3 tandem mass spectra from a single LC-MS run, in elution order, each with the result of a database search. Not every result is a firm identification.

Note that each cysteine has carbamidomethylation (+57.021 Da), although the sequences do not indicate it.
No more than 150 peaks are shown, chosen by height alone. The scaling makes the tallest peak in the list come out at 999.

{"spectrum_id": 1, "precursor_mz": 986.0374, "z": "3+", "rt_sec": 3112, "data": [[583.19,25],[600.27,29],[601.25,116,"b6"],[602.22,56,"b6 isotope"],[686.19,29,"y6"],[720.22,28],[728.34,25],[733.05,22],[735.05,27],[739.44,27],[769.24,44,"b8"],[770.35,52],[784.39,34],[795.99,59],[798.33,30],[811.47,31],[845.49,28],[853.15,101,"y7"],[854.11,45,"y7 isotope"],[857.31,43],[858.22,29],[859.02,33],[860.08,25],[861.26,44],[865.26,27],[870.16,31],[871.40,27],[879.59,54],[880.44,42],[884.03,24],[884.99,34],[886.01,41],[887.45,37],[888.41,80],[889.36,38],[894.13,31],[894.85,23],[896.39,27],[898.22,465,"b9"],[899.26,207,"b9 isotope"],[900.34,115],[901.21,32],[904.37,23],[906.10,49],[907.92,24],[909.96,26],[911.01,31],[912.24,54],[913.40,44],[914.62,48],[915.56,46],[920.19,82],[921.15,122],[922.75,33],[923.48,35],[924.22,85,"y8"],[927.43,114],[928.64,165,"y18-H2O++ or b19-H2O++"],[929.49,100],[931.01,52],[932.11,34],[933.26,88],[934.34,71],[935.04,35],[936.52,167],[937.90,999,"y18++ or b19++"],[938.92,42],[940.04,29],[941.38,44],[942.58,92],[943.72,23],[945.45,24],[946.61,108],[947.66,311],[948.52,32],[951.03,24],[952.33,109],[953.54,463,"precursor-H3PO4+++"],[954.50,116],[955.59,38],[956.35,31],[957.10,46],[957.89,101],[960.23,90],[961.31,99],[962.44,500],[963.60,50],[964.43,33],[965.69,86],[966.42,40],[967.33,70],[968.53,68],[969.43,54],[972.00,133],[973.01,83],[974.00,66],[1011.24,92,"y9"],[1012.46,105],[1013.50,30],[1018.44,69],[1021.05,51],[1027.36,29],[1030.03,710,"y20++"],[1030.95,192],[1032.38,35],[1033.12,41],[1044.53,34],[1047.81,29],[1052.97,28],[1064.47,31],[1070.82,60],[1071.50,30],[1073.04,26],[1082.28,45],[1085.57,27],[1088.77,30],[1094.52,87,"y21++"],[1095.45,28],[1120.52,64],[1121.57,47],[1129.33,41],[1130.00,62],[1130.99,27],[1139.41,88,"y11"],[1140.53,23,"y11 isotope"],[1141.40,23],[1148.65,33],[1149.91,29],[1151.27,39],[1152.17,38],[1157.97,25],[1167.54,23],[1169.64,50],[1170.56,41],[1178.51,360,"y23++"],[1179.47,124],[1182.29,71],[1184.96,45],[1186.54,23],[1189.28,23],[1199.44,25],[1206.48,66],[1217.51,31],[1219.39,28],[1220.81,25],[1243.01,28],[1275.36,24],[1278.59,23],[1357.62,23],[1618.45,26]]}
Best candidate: EAAEAEPAEPSS[+79.9663]PAAEAEGASAS[+79.9663]STSS[+79.9663]PK (prob. 0.20) / EAAEAEPAEPSS[+79.9663]PAAEAEGASASS[+79.9663]TSS[+79.9663]PK (prob. 0.10) / EAAEAEPAEPSS[+79.9663]PAAEAEGAS[+79.9663]ASSTSS[+79.9663]PK (prob. 0.10) / EAAEAEPAEPS[+79.9663]SPAAEAEGASAS[+79.9663]STSS[+79.9663]PK (prob. 0.05)
The fragments leave the site open.

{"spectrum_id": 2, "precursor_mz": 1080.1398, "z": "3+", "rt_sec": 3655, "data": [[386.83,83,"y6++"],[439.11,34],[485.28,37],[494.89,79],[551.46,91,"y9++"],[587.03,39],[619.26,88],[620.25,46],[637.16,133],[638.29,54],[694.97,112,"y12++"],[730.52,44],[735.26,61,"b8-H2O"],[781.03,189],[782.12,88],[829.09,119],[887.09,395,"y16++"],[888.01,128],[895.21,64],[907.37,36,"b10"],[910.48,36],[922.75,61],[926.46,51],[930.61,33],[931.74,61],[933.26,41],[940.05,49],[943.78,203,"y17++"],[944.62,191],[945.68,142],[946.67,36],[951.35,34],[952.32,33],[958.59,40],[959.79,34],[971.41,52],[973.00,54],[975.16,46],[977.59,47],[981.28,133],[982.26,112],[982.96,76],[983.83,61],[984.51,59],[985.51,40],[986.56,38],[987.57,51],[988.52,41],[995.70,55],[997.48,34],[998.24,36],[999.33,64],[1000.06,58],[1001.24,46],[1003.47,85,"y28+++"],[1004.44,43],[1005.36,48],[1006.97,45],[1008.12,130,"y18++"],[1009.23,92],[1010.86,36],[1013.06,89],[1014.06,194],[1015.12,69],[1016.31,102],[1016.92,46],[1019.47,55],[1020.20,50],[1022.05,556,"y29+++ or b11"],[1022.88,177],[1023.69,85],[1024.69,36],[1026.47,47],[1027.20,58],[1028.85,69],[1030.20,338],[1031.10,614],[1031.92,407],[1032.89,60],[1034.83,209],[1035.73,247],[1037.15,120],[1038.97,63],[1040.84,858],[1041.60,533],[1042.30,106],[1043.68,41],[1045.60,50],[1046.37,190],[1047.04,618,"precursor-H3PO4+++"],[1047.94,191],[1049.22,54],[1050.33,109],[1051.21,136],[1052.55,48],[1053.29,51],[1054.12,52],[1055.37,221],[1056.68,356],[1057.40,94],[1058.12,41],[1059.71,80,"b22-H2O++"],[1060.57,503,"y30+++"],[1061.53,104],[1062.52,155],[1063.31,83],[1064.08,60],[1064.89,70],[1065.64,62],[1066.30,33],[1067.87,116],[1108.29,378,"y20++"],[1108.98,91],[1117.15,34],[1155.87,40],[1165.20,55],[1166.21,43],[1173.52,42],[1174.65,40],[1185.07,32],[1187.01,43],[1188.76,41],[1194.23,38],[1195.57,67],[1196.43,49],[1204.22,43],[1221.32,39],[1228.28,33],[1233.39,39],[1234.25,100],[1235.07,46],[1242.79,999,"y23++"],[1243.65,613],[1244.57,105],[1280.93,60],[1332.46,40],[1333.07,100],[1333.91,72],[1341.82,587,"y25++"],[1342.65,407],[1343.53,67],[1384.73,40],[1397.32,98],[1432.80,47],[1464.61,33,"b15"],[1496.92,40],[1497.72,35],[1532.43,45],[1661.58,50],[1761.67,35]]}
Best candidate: GDGGST[+79.9663]PTPGDSLQNPDTASEALSEPESQRR via the M+2 peak (prob. 0.50) / GDGGS[+79.9663]TPTPGDSLQNPDTASEALSEPESQRR via the M+2 peak (prob. 0.25) / GDGGSTPT[+79.9663]PGDSLQNPDTASEALSEPESQRR via the M+2 peak (prob. 0.15)
The fragments leave the site open.

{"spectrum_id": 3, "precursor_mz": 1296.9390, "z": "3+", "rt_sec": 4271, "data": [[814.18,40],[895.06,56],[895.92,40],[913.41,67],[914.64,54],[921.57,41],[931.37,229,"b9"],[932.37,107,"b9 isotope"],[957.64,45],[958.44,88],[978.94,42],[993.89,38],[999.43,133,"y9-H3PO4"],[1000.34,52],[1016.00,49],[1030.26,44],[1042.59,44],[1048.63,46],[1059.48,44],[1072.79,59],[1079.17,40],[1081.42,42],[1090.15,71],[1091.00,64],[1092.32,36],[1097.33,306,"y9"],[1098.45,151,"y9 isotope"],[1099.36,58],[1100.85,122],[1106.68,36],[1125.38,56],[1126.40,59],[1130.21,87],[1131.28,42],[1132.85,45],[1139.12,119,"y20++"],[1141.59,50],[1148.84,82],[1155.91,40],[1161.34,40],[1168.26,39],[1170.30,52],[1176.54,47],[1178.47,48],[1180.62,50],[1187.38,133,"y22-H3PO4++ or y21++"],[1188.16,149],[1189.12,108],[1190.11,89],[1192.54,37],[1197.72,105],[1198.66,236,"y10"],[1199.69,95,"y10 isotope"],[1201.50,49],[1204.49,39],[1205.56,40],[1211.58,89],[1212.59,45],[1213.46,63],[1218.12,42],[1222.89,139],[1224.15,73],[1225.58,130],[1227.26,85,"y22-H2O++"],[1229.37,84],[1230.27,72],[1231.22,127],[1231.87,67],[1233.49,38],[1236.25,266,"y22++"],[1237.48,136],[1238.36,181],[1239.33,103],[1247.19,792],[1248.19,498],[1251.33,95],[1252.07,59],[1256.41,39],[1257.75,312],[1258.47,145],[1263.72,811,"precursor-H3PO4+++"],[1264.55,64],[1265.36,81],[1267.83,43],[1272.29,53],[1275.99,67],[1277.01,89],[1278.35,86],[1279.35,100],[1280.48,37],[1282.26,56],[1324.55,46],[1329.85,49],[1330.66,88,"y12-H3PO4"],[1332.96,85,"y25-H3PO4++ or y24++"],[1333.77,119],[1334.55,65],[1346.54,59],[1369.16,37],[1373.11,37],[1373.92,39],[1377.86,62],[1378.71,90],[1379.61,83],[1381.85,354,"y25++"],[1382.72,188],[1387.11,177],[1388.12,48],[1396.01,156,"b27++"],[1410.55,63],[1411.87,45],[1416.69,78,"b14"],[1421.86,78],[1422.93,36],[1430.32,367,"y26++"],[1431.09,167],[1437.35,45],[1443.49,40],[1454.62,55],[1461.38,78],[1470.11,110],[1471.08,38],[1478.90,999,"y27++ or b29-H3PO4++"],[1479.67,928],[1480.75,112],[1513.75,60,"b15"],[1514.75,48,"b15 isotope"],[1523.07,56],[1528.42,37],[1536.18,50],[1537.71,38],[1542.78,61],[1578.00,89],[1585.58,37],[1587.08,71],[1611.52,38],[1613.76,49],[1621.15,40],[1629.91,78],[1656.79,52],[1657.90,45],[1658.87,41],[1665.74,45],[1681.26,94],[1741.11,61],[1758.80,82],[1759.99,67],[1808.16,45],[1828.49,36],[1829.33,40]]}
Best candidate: ALDEVTSSQPPPPPPPPPPTQEAQETTPS[+79.9663]LDEELSK via the M+2 peak (prob. 0.35) / ALDEVTSSQPPPPPPPPPPTQEAQETTPSLDEELS[+79.9663]K via the M+2 peak (prob. 0.20) / ALDEVTSSQPPPPPPPPPPTQEAQ[+0.9840]ETTPS[+79.9663]LDEELSK via the M+1 peak (prob. 0.15) / ALDEVTSSQPPPPPPPPPPTQ[+0.9840]EAQETTPS[+79.9663]LDEELSK via the M+1 peak (prob. 0.15)

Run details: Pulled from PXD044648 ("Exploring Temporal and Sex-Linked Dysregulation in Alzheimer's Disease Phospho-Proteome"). Species of origin: Mus musculus. Sample conditions: material: hippocampus; time: 9 months of age; extract: TiO2-enriched phosphopeptides. The digesting enzyme was trypsin. These are CID spectra acquired on LTQ Orbitrap Elite. Fragment m/z values are accurate only to about 0.5.